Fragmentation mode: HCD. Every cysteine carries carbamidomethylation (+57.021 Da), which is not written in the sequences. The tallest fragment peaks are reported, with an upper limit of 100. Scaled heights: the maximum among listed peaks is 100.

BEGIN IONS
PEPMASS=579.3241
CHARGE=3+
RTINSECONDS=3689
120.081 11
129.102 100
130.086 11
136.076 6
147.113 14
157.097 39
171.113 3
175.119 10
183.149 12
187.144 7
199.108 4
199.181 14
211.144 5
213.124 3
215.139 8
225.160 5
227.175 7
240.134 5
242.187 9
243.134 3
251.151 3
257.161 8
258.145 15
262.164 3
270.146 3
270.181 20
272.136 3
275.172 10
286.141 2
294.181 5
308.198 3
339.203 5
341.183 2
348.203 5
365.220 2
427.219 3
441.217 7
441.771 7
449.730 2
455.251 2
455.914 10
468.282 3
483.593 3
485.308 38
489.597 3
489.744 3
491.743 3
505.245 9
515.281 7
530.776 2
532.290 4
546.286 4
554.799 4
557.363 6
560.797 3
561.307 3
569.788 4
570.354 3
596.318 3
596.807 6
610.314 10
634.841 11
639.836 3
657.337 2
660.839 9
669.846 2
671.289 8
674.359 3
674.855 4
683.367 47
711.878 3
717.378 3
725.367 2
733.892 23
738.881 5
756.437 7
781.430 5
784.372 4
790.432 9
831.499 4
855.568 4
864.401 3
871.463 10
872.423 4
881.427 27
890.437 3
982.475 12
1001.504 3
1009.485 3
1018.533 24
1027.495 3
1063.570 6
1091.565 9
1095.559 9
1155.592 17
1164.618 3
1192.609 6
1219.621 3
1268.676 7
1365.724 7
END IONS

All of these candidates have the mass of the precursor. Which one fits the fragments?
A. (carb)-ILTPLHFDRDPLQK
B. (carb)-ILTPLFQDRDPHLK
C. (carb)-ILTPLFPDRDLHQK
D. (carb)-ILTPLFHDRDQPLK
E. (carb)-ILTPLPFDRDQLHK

A: (carb)-ILTPLHFDRDPLQK. b and y ions matched in the spectrum: 17 for A, 12 for B, 12 for C, 15 for D and 11 for E.

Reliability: confident
Explained peaks: 147.113 y1, 275.172 y2, 485.308 y4, 756.437 y6, 871.463 y7, 1018.533 y8, 1155.592 y9, 1268.676 y10, 634.841 y10++, 1365.724 y11, 683.367 y11++, 455.914 y11+++, 733.892 y12++, 489.597 y12+++, 790.432 y13++, 157.097 b1, 270.181 b2, 468.282 b4, 674.855 b11++, 130.086 y1-NH3, 257.161 y2-H2O, 258.145 y2-NH3, 1001.504 y8-NH3, 569.788 y9-NH3++, 674.359 y11-H2O++, 781.430 y13-H2O++, 129.102 a1, 242.187 a2, 171.113 TP-CO internal, 183.149 PL-CO internal, 187.144 LT-CO internal, 199.108 TP internal, 211.144 PL internal, 215.139 LT internal, 251.151 LH internal, 272.136 DR internal, 339.203 PLQ internal, 348.203 PLH internal, 120.081 imm(F)